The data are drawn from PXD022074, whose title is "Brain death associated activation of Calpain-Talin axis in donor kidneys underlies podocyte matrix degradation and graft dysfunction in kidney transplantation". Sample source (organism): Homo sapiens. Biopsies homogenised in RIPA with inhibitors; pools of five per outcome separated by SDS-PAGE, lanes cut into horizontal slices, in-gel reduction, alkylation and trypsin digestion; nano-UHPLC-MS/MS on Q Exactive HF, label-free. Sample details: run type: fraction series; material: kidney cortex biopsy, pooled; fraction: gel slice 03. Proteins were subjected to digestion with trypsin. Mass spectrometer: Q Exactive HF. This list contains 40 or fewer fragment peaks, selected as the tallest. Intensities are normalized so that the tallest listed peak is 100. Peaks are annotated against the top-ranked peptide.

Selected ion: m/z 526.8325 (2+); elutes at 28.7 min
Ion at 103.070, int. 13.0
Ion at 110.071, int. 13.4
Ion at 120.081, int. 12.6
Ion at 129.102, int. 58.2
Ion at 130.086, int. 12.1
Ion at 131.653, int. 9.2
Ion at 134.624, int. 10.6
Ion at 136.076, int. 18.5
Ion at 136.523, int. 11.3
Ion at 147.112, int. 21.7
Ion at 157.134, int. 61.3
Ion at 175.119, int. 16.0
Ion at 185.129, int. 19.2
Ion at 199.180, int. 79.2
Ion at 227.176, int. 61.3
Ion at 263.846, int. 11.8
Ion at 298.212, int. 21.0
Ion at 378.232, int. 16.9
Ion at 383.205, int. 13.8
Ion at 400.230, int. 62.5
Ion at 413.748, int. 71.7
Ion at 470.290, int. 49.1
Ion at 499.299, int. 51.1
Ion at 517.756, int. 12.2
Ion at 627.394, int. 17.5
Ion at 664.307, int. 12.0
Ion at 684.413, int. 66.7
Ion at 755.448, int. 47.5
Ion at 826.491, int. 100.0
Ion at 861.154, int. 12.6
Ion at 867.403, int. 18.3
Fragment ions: 175.119 y1 +R; 400.230 y3 +PQ; 499.299 y4 +V; 627.394 y5 +K; 684.413 y6 +G; 755.448 y7 +A; 378.232 y7++; 826.491 y8 +A; 413.748 y8++; 470.290 y9++ +L; 227.176 b2 +LL; 298.212 b3 +A; 383.205 y3-NH3; 199.180 a2; 157.134 internal LA-CO; 185.129 internal LA
Candidate: LLAAGKVPQR (firm, 99%)
Theoretical neutral mass: 1051.6502 Da | Error: +0.2 ppm | Explained intensity: 75% | Cleavages seen: 8 of 9 | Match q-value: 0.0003 | Protein match: Plectin (PLEC, Q15149) | Species: Homo sapiens